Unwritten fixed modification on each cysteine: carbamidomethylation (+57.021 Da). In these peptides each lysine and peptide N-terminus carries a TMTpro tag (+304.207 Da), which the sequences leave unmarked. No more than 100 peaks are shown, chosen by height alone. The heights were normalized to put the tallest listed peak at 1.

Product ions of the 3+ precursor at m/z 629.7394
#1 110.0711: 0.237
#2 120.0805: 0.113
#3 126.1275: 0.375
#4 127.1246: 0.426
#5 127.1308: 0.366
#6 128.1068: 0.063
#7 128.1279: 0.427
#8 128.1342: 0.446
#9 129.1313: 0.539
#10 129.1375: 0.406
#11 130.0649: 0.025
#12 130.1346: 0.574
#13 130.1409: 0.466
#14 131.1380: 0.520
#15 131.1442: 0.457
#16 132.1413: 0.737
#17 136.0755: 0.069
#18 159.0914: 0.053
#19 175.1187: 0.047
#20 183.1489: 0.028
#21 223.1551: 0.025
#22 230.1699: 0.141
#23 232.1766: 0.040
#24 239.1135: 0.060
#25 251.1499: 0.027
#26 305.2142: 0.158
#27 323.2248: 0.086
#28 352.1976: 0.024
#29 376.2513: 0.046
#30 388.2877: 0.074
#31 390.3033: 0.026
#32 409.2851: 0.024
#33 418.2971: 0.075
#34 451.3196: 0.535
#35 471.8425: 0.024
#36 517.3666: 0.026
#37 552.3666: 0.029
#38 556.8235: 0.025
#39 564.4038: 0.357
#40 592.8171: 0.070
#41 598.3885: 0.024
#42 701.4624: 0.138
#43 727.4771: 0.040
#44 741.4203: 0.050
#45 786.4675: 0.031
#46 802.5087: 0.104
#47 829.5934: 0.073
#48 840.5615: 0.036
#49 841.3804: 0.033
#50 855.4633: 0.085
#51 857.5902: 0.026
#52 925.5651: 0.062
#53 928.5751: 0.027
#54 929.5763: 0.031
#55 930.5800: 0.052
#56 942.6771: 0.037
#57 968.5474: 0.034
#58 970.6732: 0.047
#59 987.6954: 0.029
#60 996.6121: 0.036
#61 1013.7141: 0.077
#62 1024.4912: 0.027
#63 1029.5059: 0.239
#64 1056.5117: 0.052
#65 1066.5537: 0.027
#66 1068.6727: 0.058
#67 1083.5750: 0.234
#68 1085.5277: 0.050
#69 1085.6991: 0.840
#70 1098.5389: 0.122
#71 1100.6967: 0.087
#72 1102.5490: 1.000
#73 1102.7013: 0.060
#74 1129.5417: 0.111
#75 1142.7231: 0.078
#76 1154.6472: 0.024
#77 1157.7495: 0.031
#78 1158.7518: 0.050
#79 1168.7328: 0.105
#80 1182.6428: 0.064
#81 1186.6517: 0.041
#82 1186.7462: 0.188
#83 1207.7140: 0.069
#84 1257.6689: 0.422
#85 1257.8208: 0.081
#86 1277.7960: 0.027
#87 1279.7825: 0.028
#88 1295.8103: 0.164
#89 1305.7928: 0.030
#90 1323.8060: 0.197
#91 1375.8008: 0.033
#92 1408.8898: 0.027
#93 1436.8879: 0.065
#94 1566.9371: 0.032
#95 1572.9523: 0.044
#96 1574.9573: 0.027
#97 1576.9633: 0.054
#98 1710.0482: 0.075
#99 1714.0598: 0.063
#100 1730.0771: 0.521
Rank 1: RILGLLDTHLK - confident
Calculated mass: 1886.1962 Da | Error: +0.1 ppm | Explained intensity: 63% | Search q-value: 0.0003 | Source protein: Elongation factor 1-gamma (Eef1g, Q9D8N0) | Taxon: Mus musculus | Stretches of unproven order: R1-L5
Fragment matches: 110.07: imm H, 126.13: reporter ion, 127.12: reporter ion, 127.13: reporter ion, 128.13: reporter ion, 128.13: reporter ion, 129.13: reporter ion, 129.14: reporter ion, 130.13: reporter ion, 130.14: reporter ion, 131.14: reporter ion, 131.14: reporter ion, 132.14: reporter ion, 305.21: intact tag, 352.20: int. THL, 451.32: y1, 564.40: y2, 701.46: y3, 727.48: b4-NH3, 802.51: y4, 829.59: a5, 840.56: b5-NH3, 857.59: b5, 942.68: a6, 970.67: b6, 1068.67: b7-NH3, 1085.70: b7, 1158.75: a8, 1168.73: b8-H2O, 1186.75: b8, 1295.81: y9-H2O, 1305.79: b9-H2O, 1323.81: b9, 1408.89: y10-H2O, 1436.89: b10

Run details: The specimen is from Mus musculus. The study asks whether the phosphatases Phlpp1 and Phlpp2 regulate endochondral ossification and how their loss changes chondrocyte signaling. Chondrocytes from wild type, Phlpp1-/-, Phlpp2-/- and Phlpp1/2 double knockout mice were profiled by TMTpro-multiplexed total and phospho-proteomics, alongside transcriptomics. Sample conditions: material: chondrocytes; extract: total protein (unenriched); fraction: 01. Protease for the digest: trypsin. Run on Orbitrap Fusion Lumos.